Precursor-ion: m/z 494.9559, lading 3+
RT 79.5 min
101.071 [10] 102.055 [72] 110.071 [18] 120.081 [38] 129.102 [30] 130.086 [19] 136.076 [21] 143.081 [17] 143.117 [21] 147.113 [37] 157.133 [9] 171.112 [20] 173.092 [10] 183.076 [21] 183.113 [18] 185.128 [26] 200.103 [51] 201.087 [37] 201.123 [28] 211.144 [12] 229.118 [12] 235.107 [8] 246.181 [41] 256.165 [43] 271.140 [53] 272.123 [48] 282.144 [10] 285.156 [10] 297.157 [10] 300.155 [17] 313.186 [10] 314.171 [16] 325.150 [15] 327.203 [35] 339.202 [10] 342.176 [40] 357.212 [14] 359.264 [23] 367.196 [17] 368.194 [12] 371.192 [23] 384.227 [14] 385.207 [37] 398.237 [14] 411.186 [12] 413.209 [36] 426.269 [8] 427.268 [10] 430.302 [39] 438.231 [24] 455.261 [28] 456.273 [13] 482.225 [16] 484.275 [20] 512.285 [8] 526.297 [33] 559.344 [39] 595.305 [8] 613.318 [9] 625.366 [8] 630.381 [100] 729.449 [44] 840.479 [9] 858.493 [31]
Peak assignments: 147.113 y1 +K | 246.181 y2 +V | 359.264 y3 +L | 430.302 y4 +A | 559.344 y5 +E | 630.381 y6 +A | 729.449 y7 +V | 858.493 y8 +E | 200.103 b2 +AQ | 271.140 b3 +A | 342.176 b4 +A | 455.261 b5 +I | 526.297 b6 +A | 625.366 b7 +V | 129.102 y1-H2O | 130.086 y1-NH3 | 840.479 y8-H2O | 183.076 b2-NH3 | 325.150 b4-NH3 | 438.231 b5-NH3 | 427.268 a5 | 143.081 internal AA | 143.117 internal AV-CO | 157.133 internal AI-CO | 171.112 internal AV | 173.092 internal AE-CO | 185.128 internal AI | 201.087 internal AE | 201.123 internal VE-CO | 229.118 internal VE | 256.165 internal AAI | 272.123 internal AEA | 282.144 internal AVE-H2O | 300.155 internal AVE | 314.171 internal EAL | 327.203 internal AAIA | 371.192 internal VAEA | 385.207 internal AEAL | 101.071 Imm-Q | 102.055 Imm-E
Shortlist: {"AQAAIAVEVAEALVK": "99%"}
Formula: C66H115N17O21; Calculated monoisotopic mass: 1481.8453 Da; Precursor mass error: +0.4 ppm; Matched intensity: 77%; Bond coverage: 13 of 14; Source protein: ATP synthase F(1) complex subunit delta, mitochondrial (ATPsyndelta, Q9W2X6); Residues: 140-154; Protein's organism: Drosophila melanogaster; Precursor neutral mass: 1481.846 Da

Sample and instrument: Sample species: Drosophila melanogaster. Proteolysis was carried out with trypsin. Which instrument and fragmentation? Q Exactive and HCD.